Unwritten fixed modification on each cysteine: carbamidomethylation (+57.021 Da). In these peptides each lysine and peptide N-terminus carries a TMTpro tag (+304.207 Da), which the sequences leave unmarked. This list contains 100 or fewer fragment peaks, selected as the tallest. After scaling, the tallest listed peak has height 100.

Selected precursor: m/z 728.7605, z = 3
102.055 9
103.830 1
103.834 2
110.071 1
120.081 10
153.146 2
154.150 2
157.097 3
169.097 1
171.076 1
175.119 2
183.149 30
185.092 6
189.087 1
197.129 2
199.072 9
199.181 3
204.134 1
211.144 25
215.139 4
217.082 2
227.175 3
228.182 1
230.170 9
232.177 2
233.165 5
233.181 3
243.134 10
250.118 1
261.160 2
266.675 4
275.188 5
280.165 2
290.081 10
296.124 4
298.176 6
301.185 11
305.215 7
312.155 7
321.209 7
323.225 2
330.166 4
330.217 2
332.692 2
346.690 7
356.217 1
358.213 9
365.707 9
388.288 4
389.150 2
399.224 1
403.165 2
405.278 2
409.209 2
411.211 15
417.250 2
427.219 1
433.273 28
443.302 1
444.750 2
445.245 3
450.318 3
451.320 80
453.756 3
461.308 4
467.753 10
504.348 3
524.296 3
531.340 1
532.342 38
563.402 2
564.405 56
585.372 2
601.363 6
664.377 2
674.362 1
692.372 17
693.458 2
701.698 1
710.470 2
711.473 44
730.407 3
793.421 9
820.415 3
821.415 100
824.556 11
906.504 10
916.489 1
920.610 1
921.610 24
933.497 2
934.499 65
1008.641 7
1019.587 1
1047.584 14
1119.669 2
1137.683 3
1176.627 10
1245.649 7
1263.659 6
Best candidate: QVCEIIESPLFLK (99%)
Modified residues: only the fixed ones | Elemental formula: C88[13C]14H168N18[15N]4O27S | Precursor mass error: +3.5 ppm | Share of listed intensity explained: 83% | Cleavages seen: 12 of 12 | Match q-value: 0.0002 | Protein match: COP9 signalosome complex subunit 6 (COPS6, Q7L5N1) | Location: 141-153 | Species: Homo sapiens | Neutral mass: 2183.260 Da
Peak annotations:
imm. E	102.06
imm. F	120.08
int. SP-28	157.10
int. PL-28	183.15
int. SP	185.09
int. ES-28	189.09
int. ES-18	199.07
int. II-28	199.18
int. PL	211.14
int. EI-28	215.14
int. ES	217.08
int. II	227.18
int. LF-28	233.17
int. EI	243.13
int. LF	261.16
int. SPL-18	280.17
int. CE	290.08
int. SPL	298.18
intact tag	305.22
int. IES-18	312.16
int. IES	330.17
int. EII	356.22
int. PLF	358.21
int. VCE	389.15
int. CEI	403.17
a1	405.28
int. IESP	427.22
b1	433.27
int. SPLF	445.25
y1	451.32
y5^2	461.31
a2	504.35
b2	532.34
y2	564.41
a3	664.38
b3-18	674.36
b3	692.37
y3-18	693.46
y3	711.47
a4	793.42
b4	821.42
y4	824.56
a5	906.50
b5-18	916.49
y5	921.61
b5	934.50
y6	1008.64
a6	1019.59
b6	1047.58
y7-18	1119.67
y7	1137.68
b7	1176.63
b8-18	1245.65
b8	1263.66

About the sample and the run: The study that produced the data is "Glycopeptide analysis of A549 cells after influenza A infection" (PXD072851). Sample details: organism: Homo sapiens; influenza A virus; strain: A549; material: cells; fraction: F13. Proteolysis was carried out with trypsin. Frag. method: HCD.